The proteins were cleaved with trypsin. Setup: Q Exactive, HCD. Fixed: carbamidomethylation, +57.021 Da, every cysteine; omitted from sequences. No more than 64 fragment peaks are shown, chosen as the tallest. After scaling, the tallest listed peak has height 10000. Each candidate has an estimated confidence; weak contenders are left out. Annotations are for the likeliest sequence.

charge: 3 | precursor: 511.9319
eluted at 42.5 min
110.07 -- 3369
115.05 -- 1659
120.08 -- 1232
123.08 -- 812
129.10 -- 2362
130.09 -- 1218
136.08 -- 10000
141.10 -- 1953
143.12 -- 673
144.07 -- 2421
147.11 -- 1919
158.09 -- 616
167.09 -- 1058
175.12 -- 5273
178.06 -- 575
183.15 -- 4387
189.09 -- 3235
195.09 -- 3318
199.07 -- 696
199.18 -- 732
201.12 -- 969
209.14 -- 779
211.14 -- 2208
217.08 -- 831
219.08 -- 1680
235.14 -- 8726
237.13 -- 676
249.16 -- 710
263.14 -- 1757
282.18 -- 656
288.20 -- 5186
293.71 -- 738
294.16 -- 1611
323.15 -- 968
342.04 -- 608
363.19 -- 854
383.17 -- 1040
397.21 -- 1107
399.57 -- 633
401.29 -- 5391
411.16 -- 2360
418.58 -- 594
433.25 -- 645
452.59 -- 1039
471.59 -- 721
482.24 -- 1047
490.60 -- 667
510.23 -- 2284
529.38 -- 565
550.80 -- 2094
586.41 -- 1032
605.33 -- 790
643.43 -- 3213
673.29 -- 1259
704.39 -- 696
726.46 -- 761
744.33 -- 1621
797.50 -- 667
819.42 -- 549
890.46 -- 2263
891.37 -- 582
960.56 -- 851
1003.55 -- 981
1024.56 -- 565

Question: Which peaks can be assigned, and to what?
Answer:
ion	m/z
y(1)+ +R	175.12
y(2)+ +L	288.20
y(3)+ +I	401.29
y(4)+ +K(gg)	643.43
y(7)+ +YAM(ox)	1024.56
b(2)+ +DT	217.08
b(4)+ +GH	411.16
b(5)+ +V	510.23
b(6)+ +Y	673.29
b(7)+ +A	744.33
b(8)+ +M(ox)	891.37
y(1)-NH3+	158.09
y(5)-CH4SO+	726.46
y(6)-CH4SO+	797.50
y(7)-CH4SO+	960.56
b(2)-H2O+	199.07
a(2)+	189.09
a(4)+	383.17
a(5)+	482.24
precursor-CH4SO+++	490.60
internal GH-CO	167.09
internal GH	195.09
internal HV-CO	209.14
internal VY-CO	235.14
internal HV	237.13
internal VY	263.14
internal GHV	294.16
imm. H	110.07
imm. Y	136.08

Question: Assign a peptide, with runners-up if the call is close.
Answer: DTGHVYAM(ox)K(gg)ILR, 99%

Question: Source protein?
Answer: Serine/threonine-protein kinase 38 (STK38, Q15208), residues 110 to 121.

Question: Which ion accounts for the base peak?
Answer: The ion observed at m/z 136.08 is imm. Y. It represents the immonium ion of tyrosine.